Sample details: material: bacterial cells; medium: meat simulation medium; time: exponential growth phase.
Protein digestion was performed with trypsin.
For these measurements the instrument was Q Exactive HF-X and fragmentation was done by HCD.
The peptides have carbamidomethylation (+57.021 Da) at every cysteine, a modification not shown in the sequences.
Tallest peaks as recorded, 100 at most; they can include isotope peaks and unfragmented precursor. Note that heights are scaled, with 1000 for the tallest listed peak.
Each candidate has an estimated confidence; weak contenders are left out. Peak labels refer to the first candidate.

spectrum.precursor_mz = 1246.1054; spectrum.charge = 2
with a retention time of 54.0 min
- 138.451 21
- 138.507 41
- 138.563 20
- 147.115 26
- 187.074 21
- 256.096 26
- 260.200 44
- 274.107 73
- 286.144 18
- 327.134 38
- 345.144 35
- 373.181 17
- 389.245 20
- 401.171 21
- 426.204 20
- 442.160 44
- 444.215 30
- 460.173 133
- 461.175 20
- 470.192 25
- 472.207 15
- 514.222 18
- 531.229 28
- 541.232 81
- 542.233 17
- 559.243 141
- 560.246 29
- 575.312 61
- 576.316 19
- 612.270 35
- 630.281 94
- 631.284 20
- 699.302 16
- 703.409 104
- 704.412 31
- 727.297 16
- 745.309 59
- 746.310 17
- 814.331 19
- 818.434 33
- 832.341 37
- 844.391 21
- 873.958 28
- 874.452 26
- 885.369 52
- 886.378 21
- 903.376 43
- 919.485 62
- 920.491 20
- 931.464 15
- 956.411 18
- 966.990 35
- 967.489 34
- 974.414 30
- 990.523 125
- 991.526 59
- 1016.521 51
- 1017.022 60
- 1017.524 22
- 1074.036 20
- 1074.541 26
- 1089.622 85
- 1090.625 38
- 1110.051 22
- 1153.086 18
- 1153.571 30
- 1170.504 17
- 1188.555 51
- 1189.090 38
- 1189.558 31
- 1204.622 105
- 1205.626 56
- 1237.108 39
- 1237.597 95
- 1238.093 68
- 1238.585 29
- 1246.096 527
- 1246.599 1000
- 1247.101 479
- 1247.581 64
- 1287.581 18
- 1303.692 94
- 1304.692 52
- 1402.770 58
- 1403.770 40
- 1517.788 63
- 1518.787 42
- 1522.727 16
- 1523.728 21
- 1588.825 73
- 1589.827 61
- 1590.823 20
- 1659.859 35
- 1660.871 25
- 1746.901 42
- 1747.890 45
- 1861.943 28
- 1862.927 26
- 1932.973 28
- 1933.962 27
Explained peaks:
  147.115 y1
  260.200 y2
  389.245 y3
  575.312 y5
  703.409 y6
  818.434 y7
  919.485 y8
  990.523 y9
  1204.622 y11
  1303.692 y12
  1402.770 y13
  1517.788 y14
  1588.825 y15
  1659.859 y16
  1746.901 y17
  873.958 y17 2+
  1861.943 y18
  931.464 y18 2+
  1932.973 y19
  966.990 y19 2+
  1016.521 y20 2+
  1074.036 y21 2+
  187.074 b2
  274.107 b3
  345.144 b4
  460.173 b5
  559.243 b6
  630.281 b7
  745.309 b8
  832.341 b9
  903.376 b10
  974.414 b11
  1287.581 b14
  256.096 b3-H2O
  327.134 b4-H2O
  442.160 b5-H2O
  541.232 b6-H2O
  612.270 b7-H2O
  727.297 b8-H2O
  814.331 b9-H2O
  885.369 b10-H2O
  956.411 b11-H2O
  1170.504 b13-H2O
  1237.108 precursor-H2O 2+
  1237.597 precursor-NH3 2+
  1246.096 precursor 2+
  286.144 internal-ADV
  401.171 internal-DVAD
  444.215 internal-KGEE
  461.175 b5 isotope
  542.233 b6-H2O isotope
  560.246 b6 isotope
  576.316 y5 isotope
  631.284 b7 isotope
  704.412 y6 isotope
  746.310 b8 isotope
  874.452 y17 2+ isotope
  886.378 b10-H2O isotope
  920.491 y8 isotope
  967.489 y19 2+ isotope
  991.526 y9 isotope
  1017.022 y20 2+ isotope
  1017.524 y20 2+ 2nd isotope
  1074.541 y21 2+ isotope
  1205.626 y11 isotope
  1238.093 precursor-NH3 2+ isotope
  1238.585 precursor-NH3 2+ 2nd isotope
  1246.599 precursor 2+ isotope
  1247.101 precursor 2+ 2nd isotope
  1304.692 y12 isotope
  1403.770 y13 isotope
  1518.787 y14 isotope
  1589.827 y15 isotope
  1590.823 y15 2nd isotope
  1660.871 y16 isotope
  1747.890 y17 isotope
  1933.962 y19 isotope
Sequence: DASADVADSAADVVDVATDKGEEIK (confidence 99%)
Elemental formula: C102H167N27O45
Cleavages seen: 21 of 24
Precursor neutral mass: 2490.196 Da
Stretches of unproven order: D1-A2, D15-V16, G21-E22